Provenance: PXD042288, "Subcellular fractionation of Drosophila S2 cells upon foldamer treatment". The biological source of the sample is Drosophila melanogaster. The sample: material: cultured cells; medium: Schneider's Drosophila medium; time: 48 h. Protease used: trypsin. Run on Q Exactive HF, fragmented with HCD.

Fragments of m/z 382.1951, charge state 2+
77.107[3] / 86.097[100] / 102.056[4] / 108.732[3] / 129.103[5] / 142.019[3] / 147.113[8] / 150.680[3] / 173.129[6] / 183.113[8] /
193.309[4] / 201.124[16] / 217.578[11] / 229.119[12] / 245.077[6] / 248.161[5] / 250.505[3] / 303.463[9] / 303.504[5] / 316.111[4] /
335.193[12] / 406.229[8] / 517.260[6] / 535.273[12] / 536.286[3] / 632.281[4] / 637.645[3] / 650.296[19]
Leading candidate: LDEASTK
Match probability: 99%
Mods: none; Molecular formula: C31H54N8O14; Calculated mass: 762.3759 Da; Explained intensity: 74%; Bonds covered: 6 of 6; Source protein: Anon1A4 (Df31, O16043); Organism: Drosophila melanogaster; Precursor neutral mass: 762.376 Da
Annotation: {"147.11": "y1", "248.16": "y2", "335.19": "y3", "406.23": "y4", "535.27": "y5", "650.30": "y6", "229.12": "b2", "129.10": "y1-H2O", "517.26": "y5-H2O", "201.12": "a2", "245.08": "internal DE", "86.10": "imm(L/I)", "102.06": "imm(E)"}